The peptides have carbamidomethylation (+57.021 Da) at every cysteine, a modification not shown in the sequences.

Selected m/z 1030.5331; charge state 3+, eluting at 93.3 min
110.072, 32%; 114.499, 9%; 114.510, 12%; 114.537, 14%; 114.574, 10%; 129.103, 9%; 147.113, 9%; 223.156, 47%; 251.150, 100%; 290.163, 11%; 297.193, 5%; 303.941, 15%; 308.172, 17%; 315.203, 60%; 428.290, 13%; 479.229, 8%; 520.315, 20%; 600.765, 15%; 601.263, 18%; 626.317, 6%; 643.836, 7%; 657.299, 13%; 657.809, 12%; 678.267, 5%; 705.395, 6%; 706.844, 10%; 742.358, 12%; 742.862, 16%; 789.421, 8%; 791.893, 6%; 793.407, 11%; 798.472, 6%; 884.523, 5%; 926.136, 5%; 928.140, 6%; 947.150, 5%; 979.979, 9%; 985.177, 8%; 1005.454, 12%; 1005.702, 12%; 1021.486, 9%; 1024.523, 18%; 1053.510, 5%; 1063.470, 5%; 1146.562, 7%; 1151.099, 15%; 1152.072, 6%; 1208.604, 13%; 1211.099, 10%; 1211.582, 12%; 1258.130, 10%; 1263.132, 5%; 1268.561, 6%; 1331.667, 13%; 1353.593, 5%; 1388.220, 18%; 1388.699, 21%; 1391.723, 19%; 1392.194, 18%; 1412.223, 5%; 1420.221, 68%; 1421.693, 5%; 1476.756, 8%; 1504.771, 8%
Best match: HLGPGLVDAAQARPSDNCVFSVELQLPAK
Conf.: near certain, 99%
Modified residues: only the fixed ones; Monoisotopic mass: 3088.5764 Da; Precursor mass error: +0.3 ppm; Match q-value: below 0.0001; Measured neutral mass: 3088.577 Da; Residues whose order the peaks leave open: P4-L6, A9-D16, N17-V19, S21-V22, L24-Q25, P27-A28
Fragment matches: 251.15 = b2 | 1420.22 = y27^2 | 315.20 = y3 | 223.16 = a2 | 110.07 = immonium H | 1391.72 = y26^2 | 1388.22 = b26^2 | 1024.52 = prec-H2O^3 | 308.17 = b3 | 1151.10 = y21^2 | 1208.60 = y22^2 | 1331.67 = b25^2 | 428.29 = y4 | 793.41 = b16^2 | 290.16 = b3-H2O | 1258.13 = y23^2 | 1211.10 = b23^2 | 129.10 = y1-H2O | 979.98 = b19^2 | 147.11 = y1 | 789.42 = b8 | 1476.76 = y28^2 | 1504.77 = y13 | 1146.56 = b22^2 | 928.14 = y26^3 | 798.47 = y7 | 947.15 = y27^3 | 1053.51 = b20^2 | 297.19 = y3-H2O

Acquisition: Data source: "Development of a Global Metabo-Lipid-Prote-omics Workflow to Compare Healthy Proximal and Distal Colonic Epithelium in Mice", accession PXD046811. The sample comes from Mus musculus. Recorded for this sample: genotype: wild type; health: healthy. Digestion: trypsin. Instrument and fragmentation method: Q Exactive HF-X, HCD.